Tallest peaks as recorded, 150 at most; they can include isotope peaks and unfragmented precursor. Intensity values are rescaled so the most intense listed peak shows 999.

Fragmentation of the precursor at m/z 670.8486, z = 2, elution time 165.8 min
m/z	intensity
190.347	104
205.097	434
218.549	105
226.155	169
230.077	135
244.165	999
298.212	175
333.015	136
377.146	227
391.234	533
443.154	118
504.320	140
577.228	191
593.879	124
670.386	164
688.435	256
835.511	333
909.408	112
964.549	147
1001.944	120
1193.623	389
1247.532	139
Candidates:
#1 FGGDEFAILFPK, probability 99%
Elemental formula: C66H93N13O17; Backbone bonds with an ion: 8 of 11; Protein match: diguanylate cyclase (CT1105, Q8KDE7); Species: Chlorobaculum tepidum; Precursor neutral mass: 1339.683 Da
Peak identities: 244.165 (y2), 391.234 (y3), 205.097 (b2), 1193.623 (y11), 835.511 (y7), 688.435 (y6), 377.146 (b4), 298.212 (internal-AIL), 226.155 (y2-H2O), 964.549 (y8), 504.320 (y4), 230.077 (internal-GGD)

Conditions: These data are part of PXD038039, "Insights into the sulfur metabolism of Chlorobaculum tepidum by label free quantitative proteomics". The biological material was derived from Chlorobaculum tepidum TLS. Recorded for this sample: material: whole cell lysate; time: 40 hours post incubation. Peptides were generated by digestion with trypsin. Method used for fragmentation: HCD.